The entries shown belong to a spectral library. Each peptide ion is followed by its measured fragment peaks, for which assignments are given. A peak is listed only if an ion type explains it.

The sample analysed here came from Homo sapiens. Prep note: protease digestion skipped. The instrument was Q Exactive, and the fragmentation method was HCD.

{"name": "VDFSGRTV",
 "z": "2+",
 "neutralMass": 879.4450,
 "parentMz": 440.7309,
 "mz_values": [72.082, 120.081, 666.356, 519.289, 215.103, 187.108, 781.378, 74.061, 201.124, 432.258, 219.134],
 "intensity_values": [100, 49, 35, 24, 20, 19, 19, 18, 11, 11, 6],
 "assignment": ["V immonium", "F immonium", "y6", "y5", "b2", "a2", "y7", "T immonium", "y2-H2O", "y4", "y2"]}
Confidence in the match: 0.98

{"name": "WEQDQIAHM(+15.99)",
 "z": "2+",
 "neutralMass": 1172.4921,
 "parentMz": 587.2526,
 "mz_values": [159.092, 86.097, 303.112, 374.149, 316.129, 858.377, 166.053, 110.072, 841.350, 730.318, 288.134, 84.045, 101.071, 987.418, 487.234, 102.056],
 "intensity_values": [100, 81, 50, 48, 42, 42, 40, 38, 30, 30, 30, 29, 28, 27, 23, 18],
 "assignment": ["W immonium", "L/I immonium", "y2", "y3", "b2", "y7", "y1", "H immonium", "y7-NH3", "y6", "a2", "E-H2O immonium", "Q immonium", "y8", "y4", "E immonium"]}
Confidence in the match: 0.99

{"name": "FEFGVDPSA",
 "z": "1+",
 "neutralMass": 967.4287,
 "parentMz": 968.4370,
 "mz_values": [419.192, 274.140, 389.166, 120.081, 277.118, 695.302, 70.066, 481.207, 72.081, 272.124, 692.323, 424.186, 304.165],
 "intensity_values": [100, 80, 52, 49, 48, 26, 25, 21, 19, 18, 17, 17, 14],
 "assignment": ["FGVD internal", "y3", "y4", "F immonium", "b2", "b6", "P immonium", "b4", "V immonium", "GVD internal", "y7", "b3", "FGV internal"]}
Confidence in the match: 0.99

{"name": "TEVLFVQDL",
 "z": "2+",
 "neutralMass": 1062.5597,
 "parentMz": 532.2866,
 "mz_values": [86.097, 132.102, 120.081, 330.166, 247.128, 231.097, 84.045, 102.055, 101.071, 357.176, 443.252, 590.319],
 "intensity_values": [100, 48, 28, 15, 15, 12, 11, 9, 9, 9, 8, 8],
 "assignment": ["L/I immonium", "y1", "F immonium", "b3", "y2", "b2", "E-H2O immonium", "E immonium", "Q immonium", "y3-H2O", "b4", "b5"]}
Confidence in the match: 0.99

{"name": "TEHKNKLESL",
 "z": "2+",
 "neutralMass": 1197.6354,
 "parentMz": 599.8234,
 "mz_values": [484.780, 110.072, 86.097, 490.763, 84.081, 219.134, 534.279, 549.301, 132.102, 102.055, 540.783, 831.494, 368.157, 231.098, 201.123],
 "intensity_values": [100, 77, 73, 48, 40, 37, 31, 27, 26, 25, 24, 23, 23, 22, 20],
 "assignment": ["y8²⁺", "H immonium", "L/I immonium", "b8²⁺", "K-NH3 immonium", "y2", "b9²⁺", "y9²⁺", "y1", "E immonium", "y9-NH3²⁺", "y7", "b3", "b2", "y2-H2O"]}
Confidence in the match: 0.99